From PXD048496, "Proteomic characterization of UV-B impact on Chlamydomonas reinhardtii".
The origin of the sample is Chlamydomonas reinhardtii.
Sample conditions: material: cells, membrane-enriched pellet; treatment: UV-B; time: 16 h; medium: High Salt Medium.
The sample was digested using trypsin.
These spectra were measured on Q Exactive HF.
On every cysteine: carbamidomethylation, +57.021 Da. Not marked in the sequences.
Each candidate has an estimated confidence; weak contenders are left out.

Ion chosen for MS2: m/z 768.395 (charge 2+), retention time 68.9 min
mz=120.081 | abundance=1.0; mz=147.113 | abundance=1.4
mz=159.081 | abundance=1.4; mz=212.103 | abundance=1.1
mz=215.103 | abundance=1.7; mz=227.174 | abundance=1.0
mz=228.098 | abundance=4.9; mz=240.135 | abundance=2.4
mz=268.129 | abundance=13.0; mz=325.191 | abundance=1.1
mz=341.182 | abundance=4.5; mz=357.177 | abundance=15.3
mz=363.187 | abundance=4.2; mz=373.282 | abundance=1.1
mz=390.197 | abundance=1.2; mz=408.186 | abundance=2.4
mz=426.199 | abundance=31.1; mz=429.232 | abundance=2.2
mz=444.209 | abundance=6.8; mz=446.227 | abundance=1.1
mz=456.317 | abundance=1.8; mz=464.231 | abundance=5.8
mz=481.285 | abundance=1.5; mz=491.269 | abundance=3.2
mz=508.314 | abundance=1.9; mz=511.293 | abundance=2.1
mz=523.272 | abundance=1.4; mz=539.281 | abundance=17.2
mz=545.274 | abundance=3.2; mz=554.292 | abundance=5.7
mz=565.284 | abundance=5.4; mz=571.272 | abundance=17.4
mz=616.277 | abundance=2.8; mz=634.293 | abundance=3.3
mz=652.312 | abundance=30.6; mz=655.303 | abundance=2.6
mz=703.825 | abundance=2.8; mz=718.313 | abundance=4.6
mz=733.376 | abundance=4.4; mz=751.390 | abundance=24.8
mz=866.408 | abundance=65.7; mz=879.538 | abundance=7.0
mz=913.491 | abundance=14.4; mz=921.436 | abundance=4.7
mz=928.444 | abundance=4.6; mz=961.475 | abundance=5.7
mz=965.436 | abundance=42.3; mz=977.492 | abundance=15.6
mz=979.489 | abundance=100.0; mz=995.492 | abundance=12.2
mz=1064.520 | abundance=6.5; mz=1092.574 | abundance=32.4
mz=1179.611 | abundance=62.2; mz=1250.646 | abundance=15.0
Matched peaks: 147.11 is y1 +K, 363.19 is y3 +TD, 464.23 is y4 +T, 565.28 is y5 +T, 652.31 is y6 +S, 751.39 is y7 +V, 866.41 is y8 +D, 979.49 is y9 +L, 1092.57 is y10 +L, 1179.61 is y11 +S, 1250.65 is y12 +A, 215.10 is b2 +(+27.99)-VS, 357.18 is b4 +AA, 444.21 is b5 +S, 446.23 is y4-H2O, 733.38 is y7-H2O, 961.48 is y9-H2O, 268.13 is b3-H2O, 426.20 is b5-H2O, 539.28 is b6-H2O, 227.17 is int. LL, 429.23 is int. SLLD
Rank 1: (+27.99)-VSAASLLDVSTTTDK
Certainty: fairly high
Modified residues: formylation on the N-terminus
Molecular formula: C64H110N16O27
Monoisotopic mass: 1534.7726 Da
Cleavages seen: 12 of 14
Residues the ladder does not order: V1-S2, T13-D14